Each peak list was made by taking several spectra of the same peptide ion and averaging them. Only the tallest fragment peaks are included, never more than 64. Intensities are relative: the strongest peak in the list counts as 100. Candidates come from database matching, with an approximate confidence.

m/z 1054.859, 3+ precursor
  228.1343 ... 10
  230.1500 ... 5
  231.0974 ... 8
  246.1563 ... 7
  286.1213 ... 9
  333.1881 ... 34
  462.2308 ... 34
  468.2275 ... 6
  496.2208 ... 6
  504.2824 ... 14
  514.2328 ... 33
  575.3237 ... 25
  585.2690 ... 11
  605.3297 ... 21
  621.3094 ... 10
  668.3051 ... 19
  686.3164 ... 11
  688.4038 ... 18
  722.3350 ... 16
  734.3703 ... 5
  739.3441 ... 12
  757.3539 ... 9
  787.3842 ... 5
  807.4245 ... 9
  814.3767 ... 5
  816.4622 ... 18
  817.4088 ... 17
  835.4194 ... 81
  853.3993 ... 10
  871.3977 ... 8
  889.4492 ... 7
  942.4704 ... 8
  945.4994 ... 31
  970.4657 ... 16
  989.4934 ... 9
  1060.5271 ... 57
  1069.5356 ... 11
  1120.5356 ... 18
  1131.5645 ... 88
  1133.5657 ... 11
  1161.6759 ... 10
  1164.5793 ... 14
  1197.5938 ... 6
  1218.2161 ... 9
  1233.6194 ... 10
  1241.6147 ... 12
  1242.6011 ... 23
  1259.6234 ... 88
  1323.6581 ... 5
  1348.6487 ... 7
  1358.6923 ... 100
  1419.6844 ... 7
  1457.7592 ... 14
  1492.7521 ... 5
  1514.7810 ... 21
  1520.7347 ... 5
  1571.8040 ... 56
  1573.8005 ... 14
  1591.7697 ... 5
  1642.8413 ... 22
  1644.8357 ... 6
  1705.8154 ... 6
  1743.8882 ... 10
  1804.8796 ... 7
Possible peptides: {"TETKDFLPGMLDATAGGVVQADEQLLESAR": 0.99}
Modifications: none
Monoisotopic mass: 3161.5551 Da
Bond coverage: 22 of 29
Stretches of unproven order: T1-E2, T3-F6, P8-G9, A29-R30
Matched peaks:
  228.13 internal-VQ
  230.15 internal-TK
  231.10 b2
  246.16 y2
  286.12 internal-PGM
  333.19 y3
  462.23 y4
  504.28 internal-KDFL
  514.23 internal-PGMLD
  585.27 internal-PGMLDA
  621.31 y11-H2O++
  688.40 y6
  722.34 b6
  787.38 b15-H2O++
  807.42 a7
  816.46 y7
  817.41 b7-H2O
  835.42 b7
  945.50 y8
  989.49 b9
  1060.53 y9
  1120.54 b10
  1131.56 y10
  1164.58 y23++
  1233.62 b11
  1241.61 y11-H2O
  1242.60 y11-NH3
  1259.62 y11
  1348.65 b12
  1358.69 y12
  1419.68 b13
  1457.76 y13
  1492.75 a14
  1514.78 y14
  1520.73 b14
  1571.80 y15
  1591.77 b15
  1642.84 y16
  1705.82 b17
  1743.89 y17
  1804.88 b18

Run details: The specimen is from Escherichia coli. Frag. method: HCD.